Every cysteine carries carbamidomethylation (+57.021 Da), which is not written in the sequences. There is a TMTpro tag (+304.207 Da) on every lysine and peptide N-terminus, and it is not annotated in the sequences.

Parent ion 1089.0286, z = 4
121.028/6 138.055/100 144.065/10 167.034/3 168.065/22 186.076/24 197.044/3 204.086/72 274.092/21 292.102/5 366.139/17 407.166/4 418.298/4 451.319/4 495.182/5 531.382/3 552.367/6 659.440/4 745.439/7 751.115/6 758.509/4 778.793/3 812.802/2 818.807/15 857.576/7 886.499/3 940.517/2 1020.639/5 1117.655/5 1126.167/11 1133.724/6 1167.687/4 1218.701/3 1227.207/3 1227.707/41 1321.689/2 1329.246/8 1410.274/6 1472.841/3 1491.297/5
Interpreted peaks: nothing assigned
Best hit: none found

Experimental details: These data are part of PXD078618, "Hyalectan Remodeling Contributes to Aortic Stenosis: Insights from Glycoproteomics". The sample was obtained from Homo sapiens. Glycoproteomic profiling of human aortic valve leaflets to study extracellular matrix and proteoglycan (hyalectan) remodeling in calcific aortic valve disease. Control valves from transplant donors were compared with noncalcified and calcified regions of diseased valves, multiplexed by TMTpro labelling with a pooled reference channel. Conditions of this sample: material: aortic valve leaflet; extract: guanidine HCl extract, glycopeptide enriched (HILIC-Z); multiplexed groups: control valve, noncalcified and calcified regions of diseased valve, pooled reference. Digestion was done with trypsin. MS/MS on Orbitrap Ascend, fragmentation by HCD.